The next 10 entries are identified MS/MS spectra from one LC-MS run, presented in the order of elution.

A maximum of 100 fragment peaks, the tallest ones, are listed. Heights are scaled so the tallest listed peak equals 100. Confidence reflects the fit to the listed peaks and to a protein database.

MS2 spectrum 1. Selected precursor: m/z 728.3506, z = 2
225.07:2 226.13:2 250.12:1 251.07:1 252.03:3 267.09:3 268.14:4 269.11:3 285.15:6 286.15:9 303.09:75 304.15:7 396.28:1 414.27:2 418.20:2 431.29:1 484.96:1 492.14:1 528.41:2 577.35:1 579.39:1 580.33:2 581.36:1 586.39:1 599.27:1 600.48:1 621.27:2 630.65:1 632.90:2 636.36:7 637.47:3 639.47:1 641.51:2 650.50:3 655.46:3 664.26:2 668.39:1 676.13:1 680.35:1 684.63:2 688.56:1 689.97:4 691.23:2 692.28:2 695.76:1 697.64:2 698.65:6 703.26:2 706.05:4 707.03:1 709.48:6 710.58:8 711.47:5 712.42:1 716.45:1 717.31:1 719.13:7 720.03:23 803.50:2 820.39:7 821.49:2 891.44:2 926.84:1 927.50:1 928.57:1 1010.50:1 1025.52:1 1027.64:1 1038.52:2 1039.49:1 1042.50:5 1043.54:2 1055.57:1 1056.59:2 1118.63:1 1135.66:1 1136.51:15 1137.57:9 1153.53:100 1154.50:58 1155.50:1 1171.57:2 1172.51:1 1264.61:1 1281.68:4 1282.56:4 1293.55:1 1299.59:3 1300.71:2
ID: RKENYEAFDQR - 0.99
Modified residues: none | Molecular formula: C62H94N20O21
Peak assignments: b2-H2O (267.09) | b2-NH3 (268.14) | y2-NH3 (286.15) | y2 (303.09) | y5 (636.36) | y5 isotope (637.47) | y10++ (650.50) | b6 (820.39) | b6 isotope (821.49) | b8 (1038.52) | b8 isotope (1039.49) | y8 (1042.50) | y8 isotope (1043.54) | b9-NH3 (1136.51) | b9-NH3 isotope (1137.57) | b9 (1153.53) | b9 isotope (1154.50) | y10 (1299.59) | y10 isotope (1300.71)

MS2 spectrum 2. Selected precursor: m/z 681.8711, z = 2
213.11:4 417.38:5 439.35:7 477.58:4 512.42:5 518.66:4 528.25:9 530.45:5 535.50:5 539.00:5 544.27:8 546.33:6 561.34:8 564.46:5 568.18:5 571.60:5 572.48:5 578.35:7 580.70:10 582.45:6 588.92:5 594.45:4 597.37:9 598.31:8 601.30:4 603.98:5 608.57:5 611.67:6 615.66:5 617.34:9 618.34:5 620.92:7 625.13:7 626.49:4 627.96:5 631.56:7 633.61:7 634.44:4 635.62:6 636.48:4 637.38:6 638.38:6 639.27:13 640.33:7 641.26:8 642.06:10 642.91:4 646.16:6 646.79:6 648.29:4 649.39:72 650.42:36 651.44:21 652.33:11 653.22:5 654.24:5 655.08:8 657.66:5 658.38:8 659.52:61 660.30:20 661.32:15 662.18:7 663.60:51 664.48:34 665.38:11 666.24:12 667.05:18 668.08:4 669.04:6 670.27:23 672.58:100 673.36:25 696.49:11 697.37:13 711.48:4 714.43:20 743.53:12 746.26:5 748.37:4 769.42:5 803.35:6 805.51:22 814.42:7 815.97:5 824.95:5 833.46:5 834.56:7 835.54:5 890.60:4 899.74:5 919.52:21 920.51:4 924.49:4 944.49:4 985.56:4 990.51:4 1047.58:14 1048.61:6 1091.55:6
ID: TTLGANGVPITYR - 0.99
Modified residues: none | Molecular formula: C60H99N17O19
Peak assignments: y3 (439.35) | b7-H2O (597.37) | y5 (649.39) | y5 isotope (650.42) | parent-H2O++ (672.58) | b8-H2O (696.49) | b8-NH3 (697.37) | b8 (714.43) | y6 (748.37) | y7 (805.51) | y8 (919.52) | y8 isotope (920.51) | b10 (924.49) | y9 (990.51) | y10 (1047.58) | y10 isotope (1048.61)

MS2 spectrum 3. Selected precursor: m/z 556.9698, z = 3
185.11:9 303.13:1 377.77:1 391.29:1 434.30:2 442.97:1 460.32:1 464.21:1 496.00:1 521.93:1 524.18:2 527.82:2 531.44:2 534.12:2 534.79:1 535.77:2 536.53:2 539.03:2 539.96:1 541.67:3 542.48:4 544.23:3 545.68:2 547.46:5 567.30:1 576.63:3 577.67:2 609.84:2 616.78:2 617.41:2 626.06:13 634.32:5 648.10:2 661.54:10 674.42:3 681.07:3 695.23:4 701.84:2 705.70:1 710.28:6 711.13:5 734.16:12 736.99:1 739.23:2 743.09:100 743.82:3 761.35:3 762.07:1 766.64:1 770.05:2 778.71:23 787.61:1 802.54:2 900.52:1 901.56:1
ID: IAYAPHTIAEAAAIEK - 0.99
Modified residues: none | Molecular formula: C76H121N19O23
Peak assignments: b2 (185.11) | y12++ (626.06) | y13++ (661.54) | y14-H2O++ (734.16) | y14++ (743.09) | y15++ (778.71)

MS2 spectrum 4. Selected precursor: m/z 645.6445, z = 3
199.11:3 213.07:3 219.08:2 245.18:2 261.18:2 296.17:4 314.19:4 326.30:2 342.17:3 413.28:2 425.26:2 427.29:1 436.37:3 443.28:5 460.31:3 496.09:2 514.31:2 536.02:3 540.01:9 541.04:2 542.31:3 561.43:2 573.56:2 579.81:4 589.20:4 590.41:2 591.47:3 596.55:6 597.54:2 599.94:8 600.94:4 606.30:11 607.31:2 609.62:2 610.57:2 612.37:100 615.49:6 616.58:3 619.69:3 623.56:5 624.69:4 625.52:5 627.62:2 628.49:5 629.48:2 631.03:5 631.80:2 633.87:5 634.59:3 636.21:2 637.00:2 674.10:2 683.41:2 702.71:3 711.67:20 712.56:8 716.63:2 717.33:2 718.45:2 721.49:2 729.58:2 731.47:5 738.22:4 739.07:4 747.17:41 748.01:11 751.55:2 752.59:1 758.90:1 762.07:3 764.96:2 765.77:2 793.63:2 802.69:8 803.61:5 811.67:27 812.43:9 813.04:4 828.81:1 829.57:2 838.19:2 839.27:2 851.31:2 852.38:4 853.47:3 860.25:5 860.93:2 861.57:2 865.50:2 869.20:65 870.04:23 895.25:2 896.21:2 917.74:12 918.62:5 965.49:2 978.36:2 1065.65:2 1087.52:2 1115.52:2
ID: TPDEAETIGRFEEQANK - 0.90
Modified residues: none | Molecular formula: C81H127N23O32
Peak assignments: b2 (199.11) | b3-H2O (296.17) | y4 (460.31) | b5 (514.31) | y9++ (540.01) | y5 (589.20) | y10++ (596.55) | y16-H2O+++ or y16-NH3+++ (606.30) | y16+++ (612.37) | y12++ (711.67) | y13++ (747.17) | y14++ (811.67) | y15++ (869.20) | y16++ (917.74)

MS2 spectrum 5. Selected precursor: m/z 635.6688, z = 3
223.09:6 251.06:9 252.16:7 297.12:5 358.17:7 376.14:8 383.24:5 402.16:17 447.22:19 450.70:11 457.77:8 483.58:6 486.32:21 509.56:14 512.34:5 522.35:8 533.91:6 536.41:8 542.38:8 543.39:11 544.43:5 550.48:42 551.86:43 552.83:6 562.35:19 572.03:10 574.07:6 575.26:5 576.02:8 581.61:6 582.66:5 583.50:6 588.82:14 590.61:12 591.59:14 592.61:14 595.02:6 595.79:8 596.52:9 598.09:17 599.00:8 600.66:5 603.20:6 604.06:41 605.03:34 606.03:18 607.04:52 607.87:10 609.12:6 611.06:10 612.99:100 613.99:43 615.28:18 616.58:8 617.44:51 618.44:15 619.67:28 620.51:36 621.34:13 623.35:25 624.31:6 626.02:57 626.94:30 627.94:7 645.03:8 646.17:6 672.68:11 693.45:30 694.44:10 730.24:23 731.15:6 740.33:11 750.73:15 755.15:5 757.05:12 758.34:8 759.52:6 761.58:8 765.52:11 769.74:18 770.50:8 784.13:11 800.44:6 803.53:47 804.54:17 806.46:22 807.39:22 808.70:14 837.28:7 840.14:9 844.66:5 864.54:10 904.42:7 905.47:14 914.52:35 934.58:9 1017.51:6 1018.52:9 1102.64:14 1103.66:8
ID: LLRPHWPAQLMDASGGR - 0.99
Modified residues: none | Molecular formula: C84H133N27O22S
Peak assignments: y4 (376.14) | b3 (383.24) | y5 (447.22) | b8++ (486.32) | b9++ (550.48) | y11++ (551.86) | y6 (562.35) | b10-H2O++ or y16+++ (598.09) | b10++ (607.04) | b5 (617.44) | b5 isotope (618.44) | y12++ (645.03) | b11++ (672.68) | y7 (693.45) | y7 isotope (694.44) | b12++ (730.24) | b13++ (765.52) | b6 (803.53) | b6 isotope (804.54) | y8 (806.46) | y15++ (840.14) | y9 (934.58) | y11 (1102.64) | y11 isotope (1103.66)

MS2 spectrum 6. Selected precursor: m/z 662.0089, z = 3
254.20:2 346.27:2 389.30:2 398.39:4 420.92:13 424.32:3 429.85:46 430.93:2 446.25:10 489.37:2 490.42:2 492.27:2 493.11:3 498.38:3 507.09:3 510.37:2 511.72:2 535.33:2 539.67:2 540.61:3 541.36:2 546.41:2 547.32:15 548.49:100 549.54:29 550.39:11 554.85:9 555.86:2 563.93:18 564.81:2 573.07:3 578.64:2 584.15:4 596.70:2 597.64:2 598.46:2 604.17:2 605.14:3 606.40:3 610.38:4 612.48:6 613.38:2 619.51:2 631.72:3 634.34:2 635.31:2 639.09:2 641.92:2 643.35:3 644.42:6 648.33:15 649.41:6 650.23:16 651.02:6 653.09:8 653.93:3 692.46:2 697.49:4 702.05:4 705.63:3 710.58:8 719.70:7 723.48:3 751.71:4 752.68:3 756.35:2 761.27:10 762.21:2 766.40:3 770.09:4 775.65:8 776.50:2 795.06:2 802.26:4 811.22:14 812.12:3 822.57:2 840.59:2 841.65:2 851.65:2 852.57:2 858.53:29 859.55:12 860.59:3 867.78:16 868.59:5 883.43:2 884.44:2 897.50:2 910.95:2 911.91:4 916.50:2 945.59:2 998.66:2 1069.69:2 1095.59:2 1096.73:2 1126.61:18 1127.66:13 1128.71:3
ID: YSIAEQHSPLPLTTGVDR - 0.99
Modified residues: none | Molecular formula: C87H138N24O29
Peak assignments: y8++ (429.85) | y4 (446.25) | y5 (547.32) | b10-H2O++ (554.85) | b10++ (563.93) | b11++ (612.48) | y6 (648.33) | y6 isotope (649.41) | b14++ (770.09) | y14++ (775.65) | y15++ (811.22) | y8 (858.53) | y8 isotope (859.55) | y16++ (867.78) | b10 (1126.61) | b10 isotope (1127.66)

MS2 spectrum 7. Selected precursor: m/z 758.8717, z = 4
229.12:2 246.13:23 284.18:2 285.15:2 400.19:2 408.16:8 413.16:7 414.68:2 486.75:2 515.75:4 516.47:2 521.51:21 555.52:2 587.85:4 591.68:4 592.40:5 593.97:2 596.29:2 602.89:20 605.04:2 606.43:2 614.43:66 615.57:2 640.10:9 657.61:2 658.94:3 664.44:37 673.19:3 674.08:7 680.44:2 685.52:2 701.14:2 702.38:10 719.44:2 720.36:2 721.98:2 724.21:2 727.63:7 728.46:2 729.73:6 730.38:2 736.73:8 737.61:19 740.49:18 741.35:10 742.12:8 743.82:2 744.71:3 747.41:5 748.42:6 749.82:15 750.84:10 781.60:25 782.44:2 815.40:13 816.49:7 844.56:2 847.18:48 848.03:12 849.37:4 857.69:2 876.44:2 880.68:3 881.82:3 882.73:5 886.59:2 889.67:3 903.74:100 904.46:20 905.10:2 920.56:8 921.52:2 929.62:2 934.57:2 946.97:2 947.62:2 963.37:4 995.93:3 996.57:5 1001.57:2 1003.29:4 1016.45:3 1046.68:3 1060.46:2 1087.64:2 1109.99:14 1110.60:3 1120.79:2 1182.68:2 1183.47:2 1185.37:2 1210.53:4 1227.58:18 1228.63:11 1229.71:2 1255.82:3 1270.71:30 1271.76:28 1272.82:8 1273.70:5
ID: NREEPARLPTNPADMIPEGEPDTLNQK - 0.99
Modified residues: none | Molecular formula: C127H206N38O46S
Peak assignments: y7++ (408.16) | b14+++ (521.51) | b16+++ (602.89) | y11++ (614.43) | b11++ (640.10) | y13++ (736.73) | b14++ (781.60) | y7 (815.40) | y7 isotope (816.49) | b15++ (847.18) | b16++ (903.74) | y9 (1001.57) | b18++ (1016.45) | b20++ (1109.99) | y11-NH3 (1210.53) | y11 (1227.58) | y11 isotope (1228.63)

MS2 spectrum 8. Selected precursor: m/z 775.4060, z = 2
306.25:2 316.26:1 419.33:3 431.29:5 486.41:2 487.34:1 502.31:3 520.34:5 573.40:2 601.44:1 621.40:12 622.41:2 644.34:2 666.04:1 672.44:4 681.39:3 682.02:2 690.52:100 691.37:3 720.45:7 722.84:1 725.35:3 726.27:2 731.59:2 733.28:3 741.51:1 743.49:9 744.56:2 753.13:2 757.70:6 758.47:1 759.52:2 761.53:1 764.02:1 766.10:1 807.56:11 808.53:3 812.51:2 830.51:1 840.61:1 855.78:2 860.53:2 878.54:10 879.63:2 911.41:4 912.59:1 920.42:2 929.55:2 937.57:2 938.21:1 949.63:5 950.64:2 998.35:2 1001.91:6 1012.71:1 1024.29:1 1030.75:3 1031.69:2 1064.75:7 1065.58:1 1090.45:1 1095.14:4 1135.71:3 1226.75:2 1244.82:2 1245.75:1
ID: VAPFADAASVTTIMR - 0.99
Modified residues: none | Molecular formula: C68H112N18O21S
Peak assignments: y2 (306.25) | y3 (419.33) | b5 (486.41) | y4-H2O (502.31) | y4 (520.34) | y5 (621.40) | y5 isotope (622.41) | b7 (672.44) | y13++ (690.52) | y6 (720.45) | b8 (743.49) | b8 isotope (744.56) | y7 (807.56) | y7 isotope (808.53) | y8 (878.54) | y8 isotope (879.63) | b10 (929.55) | y9 (949.63) | y9 isotope (950.64) | b11 (1030.75) | b11 isotope (1031.69) | y10 (1064.75) | y10 isotope (1065.58) | y11 (1135.71)

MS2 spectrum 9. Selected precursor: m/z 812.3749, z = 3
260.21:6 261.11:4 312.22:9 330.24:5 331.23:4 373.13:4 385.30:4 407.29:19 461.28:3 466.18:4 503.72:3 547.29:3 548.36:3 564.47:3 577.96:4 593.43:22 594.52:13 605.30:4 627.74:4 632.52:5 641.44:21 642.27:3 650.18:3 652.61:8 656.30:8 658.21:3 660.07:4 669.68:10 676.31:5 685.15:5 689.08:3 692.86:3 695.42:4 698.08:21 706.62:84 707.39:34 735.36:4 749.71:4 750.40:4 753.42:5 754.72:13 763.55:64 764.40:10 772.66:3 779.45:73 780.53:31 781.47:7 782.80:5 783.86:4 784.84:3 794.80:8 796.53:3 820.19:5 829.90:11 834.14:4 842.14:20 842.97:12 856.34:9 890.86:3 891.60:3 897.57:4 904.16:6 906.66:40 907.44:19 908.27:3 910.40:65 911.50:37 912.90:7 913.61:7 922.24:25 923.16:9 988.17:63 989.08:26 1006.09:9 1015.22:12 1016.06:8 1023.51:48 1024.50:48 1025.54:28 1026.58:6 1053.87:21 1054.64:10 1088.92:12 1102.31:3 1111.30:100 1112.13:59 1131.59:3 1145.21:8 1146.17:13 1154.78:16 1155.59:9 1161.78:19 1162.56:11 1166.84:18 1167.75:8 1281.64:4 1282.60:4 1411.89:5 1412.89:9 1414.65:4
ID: LTDMYERDPC[Carbamidomethyl]MLMWWFLK - 0.99
Modified residues: carbamidomethylation on C10 | Molecular formula: C112H163N25O28S4
Peak assignments: y2 (260.21) | b3-H2O (312.22) | b3 (330.24) | y3 (407.29) | b4 (461.28) | y4 (593.43) | b10++ (641.44) | y10++ or b11++ (706.62) | b6 (753.42) | b12++ (763.55) | y5 (779.45) | y5 isotope (780.53) | y12++ (842.14) | y13++ (906.66) | y6 (910.40) | y6 isotope (911.50) | b14++ (922.24) | y14++ (988.17) | b15-H2O++ (1006.09) | b15++ (1015.22) | y7 (1023.51) | b8 (1024.50) | b8 isotope (1025.54) | y15++ (1053.87) | b16++ (1088.92) | y16++ (1111.30) | b17++ (1145.21) | y17++ (1161.78) | b10 (1281.64)

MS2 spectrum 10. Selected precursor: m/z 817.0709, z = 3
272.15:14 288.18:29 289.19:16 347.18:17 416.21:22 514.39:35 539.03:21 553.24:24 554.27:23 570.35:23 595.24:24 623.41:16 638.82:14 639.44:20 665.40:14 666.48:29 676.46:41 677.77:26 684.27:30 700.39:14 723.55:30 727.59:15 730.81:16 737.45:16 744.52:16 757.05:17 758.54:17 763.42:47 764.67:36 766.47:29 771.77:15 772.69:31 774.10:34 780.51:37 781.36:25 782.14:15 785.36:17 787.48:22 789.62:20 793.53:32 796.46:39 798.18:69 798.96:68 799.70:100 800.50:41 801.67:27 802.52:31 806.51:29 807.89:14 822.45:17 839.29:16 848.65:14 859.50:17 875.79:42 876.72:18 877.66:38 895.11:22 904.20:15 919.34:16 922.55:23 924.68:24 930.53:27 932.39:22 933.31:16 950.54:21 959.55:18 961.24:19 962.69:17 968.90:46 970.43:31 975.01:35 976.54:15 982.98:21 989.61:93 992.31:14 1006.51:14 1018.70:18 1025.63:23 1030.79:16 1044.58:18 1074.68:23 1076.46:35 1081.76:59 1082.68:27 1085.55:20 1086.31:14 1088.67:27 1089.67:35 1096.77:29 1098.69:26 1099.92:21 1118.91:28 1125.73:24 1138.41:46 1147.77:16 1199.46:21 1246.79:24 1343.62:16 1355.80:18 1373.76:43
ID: EQANEFIEIDLASC[Carbamidomethyl]DAELLLR - 0.90
Modified residues: carbamidomethylation on C14 | Molecular formula: C105H169N27O38S
Peak assignments: y2 (288.18) | y4 (514.39) | y9++ (539.03) | b10++ (595.24) | b13++ (730.81) | b16++ (904.20) | b17++ (968.90) | y8 (989.61) | b9 (1074.68) | y9 (1076.46) | b19++ (1081.76) | y19++ (1096.77) | b20++ (1138.41) | y10 (1147.77) | b12 (1373.76)

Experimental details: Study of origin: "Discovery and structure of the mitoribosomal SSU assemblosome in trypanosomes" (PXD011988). The sample comes from Trypanosoma brucei brucei TREU927. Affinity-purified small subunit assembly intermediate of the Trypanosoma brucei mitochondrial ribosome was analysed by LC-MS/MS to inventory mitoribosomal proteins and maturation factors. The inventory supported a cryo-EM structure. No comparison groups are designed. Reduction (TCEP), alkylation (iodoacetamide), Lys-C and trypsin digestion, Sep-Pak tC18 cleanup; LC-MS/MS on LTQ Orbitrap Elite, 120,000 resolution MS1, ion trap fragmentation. The digest was prepared with trypsin. For these measurements the instrument was LTQ Orbitrap Elite. MS2 resolution: low (0.5 m/z tolerance).